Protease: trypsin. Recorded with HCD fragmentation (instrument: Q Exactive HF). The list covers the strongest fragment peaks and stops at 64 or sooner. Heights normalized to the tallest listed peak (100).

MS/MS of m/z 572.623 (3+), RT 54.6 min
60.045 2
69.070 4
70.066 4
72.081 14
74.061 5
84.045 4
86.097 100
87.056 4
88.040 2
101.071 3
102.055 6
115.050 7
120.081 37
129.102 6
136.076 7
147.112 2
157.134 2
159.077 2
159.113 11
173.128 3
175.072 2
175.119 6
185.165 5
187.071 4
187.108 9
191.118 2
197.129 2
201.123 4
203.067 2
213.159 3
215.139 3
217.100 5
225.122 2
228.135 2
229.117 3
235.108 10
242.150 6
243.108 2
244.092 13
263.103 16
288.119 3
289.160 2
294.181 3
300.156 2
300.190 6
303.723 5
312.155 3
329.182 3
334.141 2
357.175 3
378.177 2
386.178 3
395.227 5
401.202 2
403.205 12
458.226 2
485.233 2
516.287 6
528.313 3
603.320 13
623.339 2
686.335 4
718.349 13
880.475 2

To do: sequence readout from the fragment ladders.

The precursor appears at m/z 572.623 with charge 3+; its neutral mass is 1714.847 Da.

With water plus a proton (19.018) as the starting point, the y ladder from the C-terminus reads:
y1 175.119: +156.101 = R
y2 289.160: +114.041 = N
y3 403.205: +114.045 = N
y4 516.287: +113.082 = L/I
y5 603.320: +87.033 = S
y6 718.349: +115.029 = D
From the final y ion to the full peptide (MH+): 997.51 = a stretch that the mass alone does not identify

b ladder (N-terminus first), start = proton (1.007):
b 115.050: +114.043 = maybe N, or G + G
b 244.092: +129.042 = E
b 357.175: +113.083 = L/I
b 485.233: +128.058 = Q

Between the cleavages of b 485.233 and y 718.349, by the precursor mass: 513.28 = a stretch that the mass alone does not identify

These steps get as far as {114.043}ELQ{513.28}DSLNNR, leaving the gaps open. L = Leu or Ile.

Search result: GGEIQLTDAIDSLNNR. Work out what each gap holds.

GG weighs 114.043, for the gap of 114.043.
LTDAI weighs 513.280, for the gap of 513.28.
The peptide's calculated mass is 1714.849 Da.

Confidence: confident
Peak labels:
175.119 → y1+ +R
289.160 → y2+ +N
403.205 → y3+ +N
516.287 → y4+ +L
603.320 → y5+ +S
718.349 → y6+ +D
115.050 → b2+ +GG
244.092 → b3+ +E
357.175 → b4+ +I
485.233 → b5+ +Q
386.178 → y3-NH3+
87.056 → a2+
329.182 → a4+
159.077 → internal-GE-CO
173.128 → internal-SL-CO
175.072 → internal-DS-CO
187.071 → internal-GE
197.129 → internal-LT-H2O
201.123 → internal-SL
203.067 → internal-DS
215.139 → internal-LT
228.135 → internal-LN
229.117 → internal-ID
242.150 → internal-IQ
288.119 → internal-TDA
300.156 → internal-GEI
401.202 → internal-LTDA
458.226 → internal-QLTD
60.045 → immonium S
74.061 → immonium T
84.045 → immonium E-H2O
86.097 → immonium L/I
88.040 → immonium D
101.071 → immonium Q
102.055 → immonium E
Probable second peptide in the scan: FDASVEVTFK (2+, m/z 571.79): y1+ 147.112, b2+ 263.103, y2+ 294.181, b3+ 334.141, y3+ 395.227, y5+ 623.339, y8+ 880.475